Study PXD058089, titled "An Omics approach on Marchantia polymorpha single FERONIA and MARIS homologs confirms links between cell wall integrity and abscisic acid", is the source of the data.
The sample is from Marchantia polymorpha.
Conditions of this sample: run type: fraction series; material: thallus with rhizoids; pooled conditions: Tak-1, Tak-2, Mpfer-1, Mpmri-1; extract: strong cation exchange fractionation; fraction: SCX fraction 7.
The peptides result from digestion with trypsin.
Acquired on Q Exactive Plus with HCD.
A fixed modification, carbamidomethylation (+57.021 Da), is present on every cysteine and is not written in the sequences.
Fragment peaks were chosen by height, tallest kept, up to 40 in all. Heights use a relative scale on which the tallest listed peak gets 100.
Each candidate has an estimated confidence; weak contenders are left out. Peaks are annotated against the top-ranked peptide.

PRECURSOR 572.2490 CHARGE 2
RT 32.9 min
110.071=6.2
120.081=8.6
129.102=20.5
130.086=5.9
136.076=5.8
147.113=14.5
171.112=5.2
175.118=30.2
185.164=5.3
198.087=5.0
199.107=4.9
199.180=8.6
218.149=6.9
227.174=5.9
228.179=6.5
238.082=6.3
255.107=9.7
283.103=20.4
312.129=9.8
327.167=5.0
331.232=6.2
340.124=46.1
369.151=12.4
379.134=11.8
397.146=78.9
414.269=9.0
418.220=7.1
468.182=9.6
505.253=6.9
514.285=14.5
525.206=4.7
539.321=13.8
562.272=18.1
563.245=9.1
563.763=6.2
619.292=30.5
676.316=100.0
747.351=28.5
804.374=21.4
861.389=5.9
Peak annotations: y1 175.118 | y3 418.220 | y4 505.253 | y5 562.272 | y6 619.292 | y7 676.316 | y8 747.351 | y9 804.374 | y10 861.389 | b4 283.103 | b5 340.124 | b6 397.146 | b7 468.182 | b8 525.206 | b6-H2O 379.134 | a3 198.087 | a4 255.107 | a5 312.129 | a6 369.151 | p-H2O++ 563.245
Ranked matches:
* [-17.0265]-QGGGGGAGGGSGWR, confident
Modifications: cyclisation to pyroglutamate on the N-terminus
Molecular formula: C46H66N18O17
Calculated mass: 1142.4853 Da
Mass error: -1.6 ppm
Precursor neutral mass: 1142.483 Da